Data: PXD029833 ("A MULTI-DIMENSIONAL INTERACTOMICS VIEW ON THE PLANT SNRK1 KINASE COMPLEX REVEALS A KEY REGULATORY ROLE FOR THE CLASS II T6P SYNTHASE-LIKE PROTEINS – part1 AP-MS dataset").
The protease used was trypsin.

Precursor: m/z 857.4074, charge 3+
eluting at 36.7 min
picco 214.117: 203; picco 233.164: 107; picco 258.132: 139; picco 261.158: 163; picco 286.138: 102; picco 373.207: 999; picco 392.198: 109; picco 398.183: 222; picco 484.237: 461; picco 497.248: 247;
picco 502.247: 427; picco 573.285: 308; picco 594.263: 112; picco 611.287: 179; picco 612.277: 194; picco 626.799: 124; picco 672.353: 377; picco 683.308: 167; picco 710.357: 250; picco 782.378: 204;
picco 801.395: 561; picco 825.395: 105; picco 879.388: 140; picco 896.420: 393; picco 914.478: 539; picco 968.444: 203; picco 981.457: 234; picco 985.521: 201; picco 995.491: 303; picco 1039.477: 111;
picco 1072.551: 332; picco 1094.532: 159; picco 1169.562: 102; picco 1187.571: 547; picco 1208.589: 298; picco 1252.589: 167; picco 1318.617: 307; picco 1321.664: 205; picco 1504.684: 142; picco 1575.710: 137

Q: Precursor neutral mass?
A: With 1.00728 as the proton mass, (m/z − 1.00728) × 3 = 2569.200 Da.

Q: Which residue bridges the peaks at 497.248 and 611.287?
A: They sit 114.039 apart, and that matches asparagine (N) (residue mass 114.043).

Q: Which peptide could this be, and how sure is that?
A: VNPWNVDAVADAMDSALEVAEPEK, 99%

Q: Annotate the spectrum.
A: b2 (214.117), int VDA (286.138), y3 (373.207), y7-18^2 (392.198), int NPW (398.183), y4-18 (484.237), b4 (497.248), y4 (502.247), y5 (573.285), b5-17 (594.263), b5 (611.287), int PWNVD (612.277), y6 (672.353), int PWNVDA (683.308), b6 (710.357), y7 (801.395), b8-17 (879.388), b8 (896.420), y8 (914.478), y9 (985.521), b9 (995.491), y10 (1072.551), y11-18 (1169.562), y11 (1187.571), b12 (1252.589), y12 (1318.617), y14 (1504.684), y15 (1575.710)